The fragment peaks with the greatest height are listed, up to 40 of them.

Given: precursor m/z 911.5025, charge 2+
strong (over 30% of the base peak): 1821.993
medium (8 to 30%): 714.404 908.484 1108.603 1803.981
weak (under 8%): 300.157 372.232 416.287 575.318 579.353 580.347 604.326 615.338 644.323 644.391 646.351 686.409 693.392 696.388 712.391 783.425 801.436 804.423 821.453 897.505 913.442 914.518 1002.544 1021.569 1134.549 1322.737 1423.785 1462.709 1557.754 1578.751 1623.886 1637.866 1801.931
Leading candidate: LADVTK[+86.0368]SLSQNYGVLK
Match confidence: 0.90
Theoretical neutral mass: 1820.9884 Da
Precursor mass error: +1.1 ppm
Share of listed intensity explained: 83%
Bond coverage: 11 of 15
Protein's organism: Mus musculus
Precursor neutral mass: 1820.990 Da
Specificity: one end was not made by the enzyme
Peak labels: 300.157: b3; 416.287: y4; 579.353: y5; 686.409: a6; 693.392: y6; 696.388: b6-18; 712.391: y12^2+; 714.404: b6; 783.425: b7-18; 801.436: b7; 804.423: y7-17; 821.453: y7; 908.484: y8; 914.518: b8; 1021.569: y9; 1108.603: y10; 1322.737: y11; 1423.785: y12; 1637.866: y14; 1821.993: precursor

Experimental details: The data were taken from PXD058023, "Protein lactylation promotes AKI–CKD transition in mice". Source organism: Mus musculus. Experimental condition: material: kidney. enzyme=trypsin. Instrument for these spectra: timsTOF Pro. The peak lists were processed by MaxQuant, which moves fragments of known charge to their 1+ m/z.